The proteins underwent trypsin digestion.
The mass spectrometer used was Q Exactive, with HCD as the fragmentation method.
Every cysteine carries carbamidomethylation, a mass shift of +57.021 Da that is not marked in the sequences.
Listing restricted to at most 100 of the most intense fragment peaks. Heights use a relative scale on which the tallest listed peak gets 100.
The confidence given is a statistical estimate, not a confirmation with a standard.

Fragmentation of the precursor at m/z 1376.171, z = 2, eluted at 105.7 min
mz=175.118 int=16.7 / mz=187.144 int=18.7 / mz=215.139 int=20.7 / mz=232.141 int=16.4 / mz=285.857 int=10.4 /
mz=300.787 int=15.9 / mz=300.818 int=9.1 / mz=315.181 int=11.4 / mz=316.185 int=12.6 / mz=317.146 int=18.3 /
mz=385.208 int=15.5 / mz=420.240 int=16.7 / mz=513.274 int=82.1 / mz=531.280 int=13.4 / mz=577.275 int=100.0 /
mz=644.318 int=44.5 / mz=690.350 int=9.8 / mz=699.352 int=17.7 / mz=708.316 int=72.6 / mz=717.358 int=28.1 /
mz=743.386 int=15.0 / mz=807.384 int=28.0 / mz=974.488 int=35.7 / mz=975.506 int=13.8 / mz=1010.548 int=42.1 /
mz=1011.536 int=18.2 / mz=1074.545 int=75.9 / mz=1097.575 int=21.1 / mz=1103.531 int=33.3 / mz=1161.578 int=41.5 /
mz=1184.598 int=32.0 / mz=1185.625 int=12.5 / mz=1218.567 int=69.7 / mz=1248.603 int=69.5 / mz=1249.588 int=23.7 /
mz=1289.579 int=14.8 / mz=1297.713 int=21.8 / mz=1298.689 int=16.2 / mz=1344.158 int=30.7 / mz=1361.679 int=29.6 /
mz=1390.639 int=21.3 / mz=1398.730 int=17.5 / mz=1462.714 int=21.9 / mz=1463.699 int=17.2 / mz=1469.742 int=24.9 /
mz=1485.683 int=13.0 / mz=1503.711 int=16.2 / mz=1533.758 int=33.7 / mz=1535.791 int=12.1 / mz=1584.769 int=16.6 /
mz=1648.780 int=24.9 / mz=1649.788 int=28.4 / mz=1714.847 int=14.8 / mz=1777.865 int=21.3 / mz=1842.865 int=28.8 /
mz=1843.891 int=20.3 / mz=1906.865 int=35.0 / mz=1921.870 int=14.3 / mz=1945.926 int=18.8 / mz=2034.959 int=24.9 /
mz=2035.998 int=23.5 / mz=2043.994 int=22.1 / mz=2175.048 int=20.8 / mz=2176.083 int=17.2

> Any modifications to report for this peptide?
Yes, the peptide carries oxidation on M23.

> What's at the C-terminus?
R, that is, arginine.

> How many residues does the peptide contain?
Length: 25 residues.

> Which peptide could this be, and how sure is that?
TITSQWKEEDATLSSPAVVMPTM[Oxidation]GR
Match probability: 0.99

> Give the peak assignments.
175.118 → y(1)
232.141 → y(2)
577.275 → y(5)
708.316 → y(6)
807.384 → y(7)
1074.545 → y(10)
1161.578 → y(11)
1248.603 → y(12)
1361.679 → y(13)
1462.714 → y(14)
1533.758 → y(15)
1648.780 → y(16)
1777.865 → y(17)
1906.865 → y(18)
2034.959 → y(19)
215.139 → b(2)
316.185 → b(3)
531.280 → b(5)
717.358 → b(6)
974.488 → b(8)
1103.531 → b(9)
1218.567 → b(10)
1289.579 → b(11)
1390.639 → b(12)
1503.711 → b(13)
2043.994 → b(19)
2175.048 → b(20)
644.318 → y(6)-CH4SO
743.386 → y(7)-CH4SO
1097.575 → y(11)-CH4SO
1184.598 → y(12)-CH4SO
1398.730 → y(14)-CH4SO
385.208 → b(4)-H2O
513.274 → b(5)-H2O
699.352 → b(6)-H2O
187.144 → a(2)
1344.158 → parent-CH4SO++
315.181 → internal WK
317.146 → internal TSQ
1649.788 → y(16) iso1

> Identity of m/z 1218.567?
m/z 1218.567 is identified as b(10), representing the first 10 residues (TITSQWKEED), charge 1+.

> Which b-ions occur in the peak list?
b2, b3, b5, b6, b8, b9, b10, b11, b12, b13, b19 and b20.